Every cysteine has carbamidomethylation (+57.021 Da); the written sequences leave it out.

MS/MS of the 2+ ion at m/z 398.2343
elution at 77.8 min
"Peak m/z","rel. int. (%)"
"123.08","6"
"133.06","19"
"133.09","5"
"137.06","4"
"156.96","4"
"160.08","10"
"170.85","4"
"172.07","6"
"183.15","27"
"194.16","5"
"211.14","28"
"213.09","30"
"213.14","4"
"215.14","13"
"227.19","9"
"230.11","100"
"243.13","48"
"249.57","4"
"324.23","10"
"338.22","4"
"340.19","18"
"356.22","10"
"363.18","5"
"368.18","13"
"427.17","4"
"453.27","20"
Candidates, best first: {"IEIPLPN": 0.98}
Intensity explained: 79%; Cleavages seen: 5 of 6; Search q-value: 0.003; Precursor neutral mass: 794.454 Da; Residues whose order the peaks leave open: I1-E2
Identified fragments: 133.06 y1+ | 183.15 internal-IP-CO | 211.14 internal-IP | 213.09 y2-NH3+ | 215.14 a2+ | 230.11 y2+ | 243.13 b2+ | 324.23 internal-IPL | 340.19 internal-EIP | 356.22 b3+ | 453.27 b4+

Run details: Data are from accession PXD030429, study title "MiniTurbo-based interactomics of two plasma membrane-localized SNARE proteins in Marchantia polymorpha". Derived from Marchantia polymorpha. Enzyme used for proteolysis: trypsin. Fragment spectra were generated by HCD and measured on Q Exactive.